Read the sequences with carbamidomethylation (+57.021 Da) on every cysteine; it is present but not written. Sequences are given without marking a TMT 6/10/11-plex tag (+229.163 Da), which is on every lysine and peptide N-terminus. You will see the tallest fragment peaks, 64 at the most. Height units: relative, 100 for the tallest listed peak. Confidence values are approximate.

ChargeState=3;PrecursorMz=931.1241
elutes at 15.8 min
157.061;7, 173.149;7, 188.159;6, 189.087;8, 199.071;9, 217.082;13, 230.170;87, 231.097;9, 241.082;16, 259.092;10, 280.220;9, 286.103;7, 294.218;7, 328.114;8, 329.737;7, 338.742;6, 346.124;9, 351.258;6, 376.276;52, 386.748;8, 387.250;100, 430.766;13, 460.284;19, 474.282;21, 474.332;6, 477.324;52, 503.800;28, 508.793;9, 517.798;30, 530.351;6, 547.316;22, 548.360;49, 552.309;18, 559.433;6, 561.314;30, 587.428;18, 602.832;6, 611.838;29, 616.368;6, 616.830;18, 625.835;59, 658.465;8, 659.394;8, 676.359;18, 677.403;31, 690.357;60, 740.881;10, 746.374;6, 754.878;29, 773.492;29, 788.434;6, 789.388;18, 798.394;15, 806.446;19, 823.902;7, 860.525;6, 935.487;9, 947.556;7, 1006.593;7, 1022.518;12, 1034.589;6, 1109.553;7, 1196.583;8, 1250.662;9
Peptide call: KADSSSSEEESSSSEEEATK, probability 99%
Modified residues: only the fixed ones; Molecular formula: C104[13C]12H190N25[15N]3O50; Mass error: +0.2 ppm; Explained intensity: 82%; Neutral mass: 2790.350 Da; Residues whose order the peaks leave open: none
Fragment annotation: 376.276 (y1), 477.324 (y2), 548.360 (y3), 677.403 (y4), 806.446 (y5), 935.487 (y6), 1022.518 (y7), 1109.553 (y8), 1196.583 (y9), 587.428 (b1), 294.218 (b1++), 658.465 (b2), 329.737 (b2++), 773.492 (b3), 387.250 (b3++), 860.525 (b4), 430.766 (b4++), 947.556 (b5), 474.282 (b5++), 1034.589 (b6), 517.798 (b6++), 561.314 (b7++), 1250.662 (b8), 625.835 (b8++), 690.357 (b9++), 754.878 (b10++), 798.394 (b11++), 530.351 (y3-H2O), 659.394 (y4-H2O), 788.434 (y5-H2O), 508.793 (b6-H2O++), 552.309 (b7-H2O++), 616.830 (b8-H2O++), 789.388 (b11-H2O++), 559.433 (a1), 1006.593 (a6), 189.087 (internal SE-CO), 199.071 (internal SE-H2O), 217.082 (internal SE), 231.097 (internal EE-CO), 241.082 (internal EE-H2O), 259.092 (internal EE), 328.114 (internal SEE-H2O), 346.124 (internal SEE), 230.170 (whole tag)

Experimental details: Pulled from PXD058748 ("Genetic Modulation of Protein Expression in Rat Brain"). In terms of species, the sample is from Rattus norvegicus. Conditions of this sample: material: whole brain. Enzyme: trypsin. Acquisition details: instrument Orbitrap Fusion, fragmentation HCD.